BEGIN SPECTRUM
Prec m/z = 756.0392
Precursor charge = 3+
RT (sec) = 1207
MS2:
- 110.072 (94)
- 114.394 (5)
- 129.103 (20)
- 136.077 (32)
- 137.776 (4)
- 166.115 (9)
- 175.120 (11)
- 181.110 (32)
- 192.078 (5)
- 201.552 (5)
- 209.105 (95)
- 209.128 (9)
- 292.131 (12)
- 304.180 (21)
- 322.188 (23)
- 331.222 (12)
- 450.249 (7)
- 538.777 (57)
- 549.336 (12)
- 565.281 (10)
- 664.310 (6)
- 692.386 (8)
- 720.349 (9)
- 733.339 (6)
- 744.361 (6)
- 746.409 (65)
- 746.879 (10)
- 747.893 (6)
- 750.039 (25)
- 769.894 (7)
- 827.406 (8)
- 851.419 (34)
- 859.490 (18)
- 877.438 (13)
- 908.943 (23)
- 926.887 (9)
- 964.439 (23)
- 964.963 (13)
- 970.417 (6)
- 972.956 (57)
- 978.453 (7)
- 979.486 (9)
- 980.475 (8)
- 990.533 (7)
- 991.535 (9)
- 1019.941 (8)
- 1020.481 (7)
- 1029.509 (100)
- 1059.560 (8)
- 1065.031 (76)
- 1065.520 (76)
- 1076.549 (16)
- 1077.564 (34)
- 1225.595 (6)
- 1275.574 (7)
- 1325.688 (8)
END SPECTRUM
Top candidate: HAIQDYVFTDGSATNSVERR
Estimated probability: 0.99
Elemental formula: C96H148N30O34
Mass error: +8.1 ppm
Share of listed intensity explained: 65%
Bonds covered: 10 of 19
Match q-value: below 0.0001
Taxon: Acididesulfobacillus acetoxydans
Measured neutral mass: 2265.096 Da
Order taken from the database: F8-D10, G11-E18
Assignments:
175.120 y1+
331.222 y2+
166.115 y2++
1076.549 y10+
538.777 y10++
720.349 y13++
769.894 y14++
851.419 y15++
908.943 y16++
972.956 y17++
1029.509 y18++
1065.031 y19++
209.105 b2+
322.188 b3+
450.249 b4+
565.281 b5+
827.406 b7+
1275.574 y12-NH3+
964.439 y17-NH3++
1020.481 y18-H2O++
304.180 b3-H2O+
181.110 a2+
750.039 p-H2O+++
110.072 H immonium
136.077 Y immonium
Apparently also in the isolation window: AAYQSMIPTTTGAAK [z=2] - y8+ 746.409, y9+ 859.490, y10+ 990.533, y11+ 1077.564

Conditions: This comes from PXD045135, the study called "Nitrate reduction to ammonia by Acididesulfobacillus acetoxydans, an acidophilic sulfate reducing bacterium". The sample derives from Acididesulfobacillus acetoxydans. Conditions of this sample: strain: DSM 29876; material: cells; medium: anoxic basal medium with glycerol and yeast extract; time: mid-exponential phase; treatment: nitrate as electron acceptor (20 mM nitrate). Digestion protease: trypsin. Acquired on Orbitrap Exploris 480 with HCD.